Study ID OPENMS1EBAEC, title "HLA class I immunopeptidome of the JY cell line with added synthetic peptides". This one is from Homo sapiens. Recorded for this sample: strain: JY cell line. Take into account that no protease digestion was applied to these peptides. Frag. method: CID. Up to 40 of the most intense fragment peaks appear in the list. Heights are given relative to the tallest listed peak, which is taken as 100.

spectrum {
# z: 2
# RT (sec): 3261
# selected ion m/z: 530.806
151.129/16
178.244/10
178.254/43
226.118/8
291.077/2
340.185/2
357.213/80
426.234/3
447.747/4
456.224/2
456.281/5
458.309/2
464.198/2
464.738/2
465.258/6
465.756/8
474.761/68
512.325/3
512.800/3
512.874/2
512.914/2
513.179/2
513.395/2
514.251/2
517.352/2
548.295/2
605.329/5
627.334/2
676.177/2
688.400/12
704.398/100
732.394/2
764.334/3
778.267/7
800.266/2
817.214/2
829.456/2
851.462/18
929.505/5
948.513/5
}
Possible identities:
1) TVVGVFTAPGL, 0.75
Peak identities: 226.118 int(APG), 357.213 b4+, 456.281 b5+, 605.329 y6+, 704.398 b7+, 929.505 b10+
Looks chimeric with: IPYGERITL (2+), giving 688.400 y6+, 829.456 b7+, 851.462 y7+, 948.513 y8+